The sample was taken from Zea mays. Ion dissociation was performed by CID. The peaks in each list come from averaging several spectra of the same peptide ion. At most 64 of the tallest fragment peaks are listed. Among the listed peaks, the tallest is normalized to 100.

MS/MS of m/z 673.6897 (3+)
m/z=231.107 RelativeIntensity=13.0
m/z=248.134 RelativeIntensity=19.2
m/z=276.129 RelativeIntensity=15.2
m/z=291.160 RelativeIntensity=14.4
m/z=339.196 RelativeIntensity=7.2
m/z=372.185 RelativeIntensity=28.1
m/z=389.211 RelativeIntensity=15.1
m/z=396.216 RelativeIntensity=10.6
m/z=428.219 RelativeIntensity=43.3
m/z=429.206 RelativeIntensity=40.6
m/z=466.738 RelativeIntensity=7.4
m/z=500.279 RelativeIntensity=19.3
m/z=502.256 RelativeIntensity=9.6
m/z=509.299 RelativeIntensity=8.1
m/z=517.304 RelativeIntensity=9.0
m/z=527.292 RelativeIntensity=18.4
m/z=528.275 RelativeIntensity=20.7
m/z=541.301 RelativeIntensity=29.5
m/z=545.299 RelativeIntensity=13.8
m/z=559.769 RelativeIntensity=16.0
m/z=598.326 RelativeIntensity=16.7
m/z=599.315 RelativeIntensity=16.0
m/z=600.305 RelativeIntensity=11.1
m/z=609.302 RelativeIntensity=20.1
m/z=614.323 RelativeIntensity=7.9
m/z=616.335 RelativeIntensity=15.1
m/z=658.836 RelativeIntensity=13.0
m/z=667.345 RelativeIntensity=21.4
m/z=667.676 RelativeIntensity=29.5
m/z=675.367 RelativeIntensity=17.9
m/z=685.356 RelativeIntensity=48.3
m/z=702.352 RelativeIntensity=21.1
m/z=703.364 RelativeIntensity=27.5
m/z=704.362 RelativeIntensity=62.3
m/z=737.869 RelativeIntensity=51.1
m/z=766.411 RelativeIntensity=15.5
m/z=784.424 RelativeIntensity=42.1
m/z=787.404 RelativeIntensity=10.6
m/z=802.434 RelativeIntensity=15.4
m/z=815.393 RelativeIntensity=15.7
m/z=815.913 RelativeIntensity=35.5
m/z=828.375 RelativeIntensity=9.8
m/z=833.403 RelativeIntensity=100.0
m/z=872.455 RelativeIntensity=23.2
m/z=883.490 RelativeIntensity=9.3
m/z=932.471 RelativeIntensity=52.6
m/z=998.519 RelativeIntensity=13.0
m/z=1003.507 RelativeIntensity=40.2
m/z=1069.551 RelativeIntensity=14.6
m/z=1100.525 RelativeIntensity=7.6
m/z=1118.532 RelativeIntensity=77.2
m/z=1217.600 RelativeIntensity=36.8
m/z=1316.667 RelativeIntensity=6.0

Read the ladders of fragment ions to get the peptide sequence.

Precursor (3+) at m/z 673.6897: neutral mass 2018.047 Da.

Stepping through the y ions from the C-terminus, beginning from water plus a proton (19.018):
y(n) 291.160: +272.142 = an unresolved gap
y(n) 428.219: +137.059 = H
y(n) 541.301: +113.082 = L/I
y(n) 704.362: +163.061 = Y
y(n) 833.403: +129.041 = E
y(n) 932.471: +99.068 = V
y(n) 1003.507: +71.036 = A
y(n) 1118.532: +115.025 = D
y(n) 1217.600: +99.068 = V
y(n) 1316.667: +99.067 = V
The last y ion falls 702.39 short of MH+, which corresponds to an unresolved gap

b series, N-terminal residue first, counted from a proton (1.007):
b2 276.129: +275.122 = possibly F + Q, or K + M(+15.99)
b3 389.211: +113.082 = L/I
b(n) 545.299: +156.088 = possibly R, or G + V
b(n) 616.335: +71.036 = A
b(n) 703.364: +87.029 = S
b(n) 802.434: +99.070 = V

Result: [275.122 Da]L[156.088 Da]ASVVDAVEYLH[272.142 Da], incomplete where a mass is shown. Read L as L or I.

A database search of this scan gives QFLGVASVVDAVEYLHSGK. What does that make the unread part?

- QF: calculated 275.127, observed 275.122
- GV: calculated 156.090, observed 156.088
- SGK: calculated 272.148, observed 272.142
Peptide mass: 2018.047 Da (calculated).

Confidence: 0.99
Assignments:
291.16,y3
428.22,y4
541.30,y5
704.36,y6
833.40,y7
932.47,y8
466.74,y8(2+)
1003.51,y9
502.26,y9(2+)
1118.53,y10
559.77,y10(2+)
1217.60,y11
609.30,y11(2+)
1316.67,y12
658.84,y12(2+)
702.35,y13(2+)
737.87,y14(2+)
787.40,y15(2+)
815.91,y16(2+)
872.46,y17(2+)
276.13,b2
389.21,b3
545.30,b5
616.34,b6
703.36,b7
802.43,b8
815.39,y7-H2O
1100.53,y10-H2O
372.19,b3-NH3
429.21,b4-NH3
527.29,b5-H2O
528.28,b5-NH3
598.33,b6-H2O
599.32,b6-NH3
685.36,b7-H2O
784.42,b8-H2O
883.49,b9-H2O
998.52,b10-H2O
1069.55,b11-H2O
248.13,a2
517.30,a5
675.37,a7
667.68,precursor-H2O(3+)